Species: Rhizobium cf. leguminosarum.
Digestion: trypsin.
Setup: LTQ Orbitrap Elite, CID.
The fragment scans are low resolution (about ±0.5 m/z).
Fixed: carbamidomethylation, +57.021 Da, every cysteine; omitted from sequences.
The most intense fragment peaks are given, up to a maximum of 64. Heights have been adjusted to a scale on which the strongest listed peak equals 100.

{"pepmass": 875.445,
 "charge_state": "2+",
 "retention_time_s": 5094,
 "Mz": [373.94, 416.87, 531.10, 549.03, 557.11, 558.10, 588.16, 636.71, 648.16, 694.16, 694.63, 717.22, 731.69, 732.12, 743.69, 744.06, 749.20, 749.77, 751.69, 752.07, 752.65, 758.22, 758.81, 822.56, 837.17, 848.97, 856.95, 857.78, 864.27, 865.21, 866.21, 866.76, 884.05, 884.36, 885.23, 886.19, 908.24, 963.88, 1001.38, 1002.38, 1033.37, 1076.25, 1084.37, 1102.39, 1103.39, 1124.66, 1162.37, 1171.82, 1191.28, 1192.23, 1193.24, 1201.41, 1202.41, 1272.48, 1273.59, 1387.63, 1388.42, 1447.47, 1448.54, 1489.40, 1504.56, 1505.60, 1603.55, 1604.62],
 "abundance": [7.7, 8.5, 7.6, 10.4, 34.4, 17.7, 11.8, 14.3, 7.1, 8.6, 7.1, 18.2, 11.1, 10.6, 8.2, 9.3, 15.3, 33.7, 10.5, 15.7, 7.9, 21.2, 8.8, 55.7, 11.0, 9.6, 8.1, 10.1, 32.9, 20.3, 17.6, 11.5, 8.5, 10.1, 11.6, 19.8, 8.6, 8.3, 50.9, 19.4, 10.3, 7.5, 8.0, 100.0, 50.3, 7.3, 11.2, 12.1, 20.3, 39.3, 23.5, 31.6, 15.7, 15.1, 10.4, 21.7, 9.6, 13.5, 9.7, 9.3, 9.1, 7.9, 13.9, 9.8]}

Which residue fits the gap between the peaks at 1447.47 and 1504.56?
It works out to 57.09, which fits glycine (G) (residue mass 57.02).

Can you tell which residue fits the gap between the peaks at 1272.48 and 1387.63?
The separation is 115.15, consistent with aspartate (D) at residue mass 115.03.

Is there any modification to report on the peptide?
Nope.

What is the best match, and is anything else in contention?
SFQDAVTHFETLAGVK
Probability: 99%

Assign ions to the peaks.
373.94  y4
588.16  y6
717.22  y7
864.27  y8
1001.38  y9
1102.39  y10
1201.41  y11
1272.48  y12
636.71  y12 2+
1387.63  y13
694.16  y13 2+
758.22  y14 2+
549.03  b5
648.16  b6
749.20  b7
886.19  b8
1033.37  b9
1162.37  b10
1447.47  b13
1504.56  b14
1603.55  b15
1084.37  y10-H2O
531.10  b5-H2O
732.12  b7-NH3
865.21  y8 isotope
1002.38  y9 isotope
1103.39  y10 isotope
1202.41  y11 isotope
1273.59  y12 isotope
1448.54  b13 isotope
1505.60  b14 isotope
1604.62  b15 isotope

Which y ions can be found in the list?
y4, y6, y7, y8, y9, y10, y11, y12, y13 and y14.

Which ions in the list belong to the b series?
b5, b6, b7, b8, b9, b10, b13, b14 and b15.